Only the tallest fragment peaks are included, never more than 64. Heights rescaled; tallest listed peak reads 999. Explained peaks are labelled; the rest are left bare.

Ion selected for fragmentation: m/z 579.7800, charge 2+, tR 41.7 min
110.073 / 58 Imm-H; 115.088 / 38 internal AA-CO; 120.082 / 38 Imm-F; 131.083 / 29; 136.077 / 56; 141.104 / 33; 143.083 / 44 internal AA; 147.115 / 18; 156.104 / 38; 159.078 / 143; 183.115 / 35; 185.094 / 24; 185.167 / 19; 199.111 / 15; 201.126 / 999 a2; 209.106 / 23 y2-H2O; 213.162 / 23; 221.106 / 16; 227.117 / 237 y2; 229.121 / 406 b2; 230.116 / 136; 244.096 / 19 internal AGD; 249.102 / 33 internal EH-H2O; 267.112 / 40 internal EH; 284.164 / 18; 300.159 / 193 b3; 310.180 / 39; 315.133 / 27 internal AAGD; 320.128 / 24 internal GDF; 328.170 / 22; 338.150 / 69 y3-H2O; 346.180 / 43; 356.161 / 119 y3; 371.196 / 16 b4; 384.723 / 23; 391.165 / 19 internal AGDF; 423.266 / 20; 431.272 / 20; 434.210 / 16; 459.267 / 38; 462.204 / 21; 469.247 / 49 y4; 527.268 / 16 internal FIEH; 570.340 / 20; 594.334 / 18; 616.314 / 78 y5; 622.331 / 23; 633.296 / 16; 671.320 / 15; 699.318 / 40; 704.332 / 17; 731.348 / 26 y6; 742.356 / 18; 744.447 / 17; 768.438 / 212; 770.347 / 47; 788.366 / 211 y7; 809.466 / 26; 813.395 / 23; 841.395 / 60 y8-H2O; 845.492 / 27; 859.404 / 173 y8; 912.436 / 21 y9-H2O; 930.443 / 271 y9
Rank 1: DIAAGDFIEHA, probability 99%
Molecular formula: C51H75N13O18 | Error: +8.7 ppm | Explained intensity: 71% | From protein: Guanylate kinase (GUK1, Q16774) | Location: 64-74

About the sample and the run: Origin (species): Homo sapiens. Fragmented using HCD.